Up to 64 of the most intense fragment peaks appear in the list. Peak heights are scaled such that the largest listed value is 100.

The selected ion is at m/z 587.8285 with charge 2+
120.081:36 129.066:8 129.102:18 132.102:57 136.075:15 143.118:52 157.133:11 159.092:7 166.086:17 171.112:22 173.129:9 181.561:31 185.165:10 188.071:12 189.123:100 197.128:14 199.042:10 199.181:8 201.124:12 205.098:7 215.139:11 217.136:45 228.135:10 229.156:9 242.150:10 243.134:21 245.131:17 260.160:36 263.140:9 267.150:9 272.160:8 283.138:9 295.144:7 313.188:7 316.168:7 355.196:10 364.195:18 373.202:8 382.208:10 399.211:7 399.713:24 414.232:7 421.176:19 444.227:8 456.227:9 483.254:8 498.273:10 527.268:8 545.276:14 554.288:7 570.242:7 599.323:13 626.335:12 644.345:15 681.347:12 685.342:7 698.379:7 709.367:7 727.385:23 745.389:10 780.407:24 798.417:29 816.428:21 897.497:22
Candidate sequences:
1) MIAQTVTAVAGL (confidence 99%)
Modifications: none | Formula: C51H91N13O16S | Error: -0.3 ppm | Backbone bonds with an ion: 10 of 11 | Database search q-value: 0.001 | Organism: Homo sapiens
Ion assignments:
m/z 129.066: internal AG
m/z 132.102: y_1
m/z 171.112: y_2-H2O
m/z 173.129: internal TV-CO
m/z 189.123: y_2
m/z 201.124: internal TV
m/z 217.136: a_2
m/z 228.135: internal VAG
m/z 242.150: y_3-H2O
m/z 245.131: b_2
m/z 260.160: y_3
m/z 272.160: internal VTA
m/z 313.188: internal IAQ
m/z 316.168: b_3
m/z 414.232: internal IAQT
m/z 444.227: b_4
m/z 527.268: b_5-H2O
m/z 545.276: b_5
m/z 626.335: b_6-H2O
m/z 644.345: b_6
m/z 727.385: b_7-H2O
m/z 745.389: b_7
m/z 798.417: b_8-H2O
m/z 816.428: b_8

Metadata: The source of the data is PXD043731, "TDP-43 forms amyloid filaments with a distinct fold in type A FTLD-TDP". The sample originates from Homo sapiens. Peptides were produced with chymotrypsin as the protease. Instrument = Orbitrap Eclipse; fragmentation = HCD.